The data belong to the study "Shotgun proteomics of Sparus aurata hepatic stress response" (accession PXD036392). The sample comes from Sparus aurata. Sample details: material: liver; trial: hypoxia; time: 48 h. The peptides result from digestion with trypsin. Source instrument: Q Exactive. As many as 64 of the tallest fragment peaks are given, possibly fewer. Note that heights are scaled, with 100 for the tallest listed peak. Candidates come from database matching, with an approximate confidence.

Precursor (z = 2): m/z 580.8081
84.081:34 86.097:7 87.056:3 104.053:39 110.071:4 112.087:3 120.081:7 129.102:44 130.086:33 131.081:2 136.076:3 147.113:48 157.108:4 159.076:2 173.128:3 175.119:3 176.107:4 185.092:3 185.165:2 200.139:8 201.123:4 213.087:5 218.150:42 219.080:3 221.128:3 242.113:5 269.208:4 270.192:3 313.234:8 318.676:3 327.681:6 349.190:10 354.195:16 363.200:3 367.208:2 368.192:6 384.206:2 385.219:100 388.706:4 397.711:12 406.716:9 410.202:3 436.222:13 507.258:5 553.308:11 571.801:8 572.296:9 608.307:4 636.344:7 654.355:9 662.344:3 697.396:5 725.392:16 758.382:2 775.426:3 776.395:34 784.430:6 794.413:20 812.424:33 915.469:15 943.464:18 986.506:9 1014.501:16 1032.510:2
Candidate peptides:
1) RLDPATASMAK - very high, 99%
Theoretical neutral mass: 1159.6019 Da | Precursor mass error: -0.3 ppm | Explained intensity: 91% | Protein match: Long-chain specific acyl-CoA dehydrogenase, mitochondrial (ACADL, A0A671WYB1) | Residues: 361-371 | Organism: Sparus aurata | Neutral mass: 1159.602 Da
Fragment ions:
ion	m/z
y1	147.113
y2	218.150
y3	349.190
y4	436.222
y5	507.258
y6	608.307
y8	776.395
y8^2	388.706
b2	270.192
b3	385.219
b5	553.308
b6	654.355
b6^2	327.681
b7	725.392
b7^2	363.200
b8	812.424
b8^2	406.716
b9	943.464
b10	1014.501
y1-18	129.102
y1-17	130.086
y2-18	200.139
y2-17	201.123
y8-18	758.382
b3-18	367.208
b3-17	368.192
b6-18	636.344
b6-18^2	318.676
b7-18^2	354.195
b8-18	794.413
b8-18^2	397.711
a7	697.396
a8	784.430
a9	915.469
a10	986.506
precursor-18^2	571.801
precursor-17^2	572.296
int(AS-28)	131.081
int(AS)	159.076
int(DP-28)	185.092
int(DP)	213.087
int(SM)	219.080
immonium K-17	84.081
immonium L/I	86.097
immonium M	104.053
immonium R-17	112.087